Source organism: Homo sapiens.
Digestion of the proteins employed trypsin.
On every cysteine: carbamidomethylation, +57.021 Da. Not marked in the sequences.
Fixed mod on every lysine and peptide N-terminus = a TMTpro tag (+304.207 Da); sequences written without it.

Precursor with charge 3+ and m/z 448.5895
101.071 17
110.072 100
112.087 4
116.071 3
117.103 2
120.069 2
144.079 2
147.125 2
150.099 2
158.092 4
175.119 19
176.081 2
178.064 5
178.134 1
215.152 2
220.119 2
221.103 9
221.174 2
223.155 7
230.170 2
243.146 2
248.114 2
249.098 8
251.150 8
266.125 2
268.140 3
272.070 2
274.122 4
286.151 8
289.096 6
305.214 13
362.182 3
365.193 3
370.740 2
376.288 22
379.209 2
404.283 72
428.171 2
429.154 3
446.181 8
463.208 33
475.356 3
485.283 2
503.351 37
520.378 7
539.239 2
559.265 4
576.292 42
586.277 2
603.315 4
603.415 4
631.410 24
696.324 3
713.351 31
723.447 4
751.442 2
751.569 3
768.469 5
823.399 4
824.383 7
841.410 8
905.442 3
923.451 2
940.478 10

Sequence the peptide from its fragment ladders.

For precursor m/z 448.5895 and charge 3+: neutral mass 1342.747 Da.

Take water plus a proton (19.018) as the start and read the y series from the C-terminus:
y1 175.119: +156.101 = R
y3 463.208: +288.089 = a gap, perhaps C(+57.02) + Q
y4 576.292: +113.084 = L/I
y5 713.351: +137.059 = H
y6 841.410: +128.059 = Q
y7 940.478: +99.068 = V
From the last y ion to the intact peptide (MH+): 403.28 = V with the terminal +304.21

b series, read from the N-terminus, starting from a proton (1.007):
b1 404.283: +403.276 = V with the terminal +304.21
b2 503.351: +99.068 = V
b3 631.410: +128.059 = Q
b4 768.469: +137.059 = H

Combined: VVQHL<288.089>R. These steps give only the mass of each gap. L stands for leucine or isoleucine, which have the same mass.

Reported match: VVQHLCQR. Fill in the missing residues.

C[+57.0215]Q accounts for the 288.089 gap (calc. 288.089).
Total: 1342.746 Da calculated, 1342.747 Da from the precursor.

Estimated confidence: very strong, 99%
Peak identities:
175.119 y(1)
463.208 y(3)
576.292 y(4)
713.351 y(5)
841.410 y(6)
940.478 y(7)
404.283 b(1)
503.351 b(2)
631.410 b(3)
768.469 b(4)
158.092 y(1)-NH3
286.151 y(2)-NH3
446.181 y(3)-NH3
559.265 y(4)-NH3
696.324 y(5)-NH3
824.383 y(6)-NH3
923.451 y(7)-NH3
751.442 b(4)-NH3
376.288 a(1)
475.356 a(2)
603.415 a(3)
223.155 int(HL-CO)
251.150 int(HL)
266.125 int(QH)
274.122 int(LC)
289.096 int(CQ)
365.193 int(VQH)
379.209 int(QHL)
539.239 int(QHLC)
101.071 imm Q
110.072 imm H
112.087 imm R-NH3
305.214 whole tag